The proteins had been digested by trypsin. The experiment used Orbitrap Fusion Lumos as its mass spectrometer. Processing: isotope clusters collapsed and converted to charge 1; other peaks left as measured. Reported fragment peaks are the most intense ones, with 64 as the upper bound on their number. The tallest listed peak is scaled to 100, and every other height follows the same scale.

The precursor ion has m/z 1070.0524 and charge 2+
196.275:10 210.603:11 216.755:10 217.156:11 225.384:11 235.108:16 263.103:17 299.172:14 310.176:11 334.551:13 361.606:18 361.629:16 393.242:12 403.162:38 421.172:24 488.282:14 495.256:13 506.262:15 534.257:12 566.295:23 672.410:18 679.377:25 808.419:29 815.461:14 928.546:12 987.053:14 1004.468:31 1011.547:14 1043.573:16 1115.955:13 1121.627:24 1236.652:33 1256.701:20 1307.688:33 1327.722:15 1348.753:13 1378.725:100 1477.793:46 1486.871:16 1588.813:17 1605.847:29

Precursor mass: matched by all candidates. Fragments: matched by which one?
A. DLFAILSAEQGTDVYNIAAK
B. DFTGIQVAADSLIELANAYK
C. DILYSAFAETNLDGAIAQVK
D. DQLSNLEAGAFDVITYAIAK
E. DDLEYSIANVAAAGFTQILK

Candidate B.

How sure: very high
Peak assignments: 310.18 (y2), 495.26 (y4), 566.30 (y5), 679.38 (y6), 808.42 (y7), 1121.63 (y10), 1236.65 (y11), 1307.69 (y12), 1378.73 (y13), 1477.79 (y14), 1605.85 (y15), 263.10 (b2), 421.17 (b4), 534.26 (b5), 1588.81 (y15-NH3), 403.16 (b4-H2O), 235.11 (a2), 506.26 (a5), 299.17 (internal GIQ)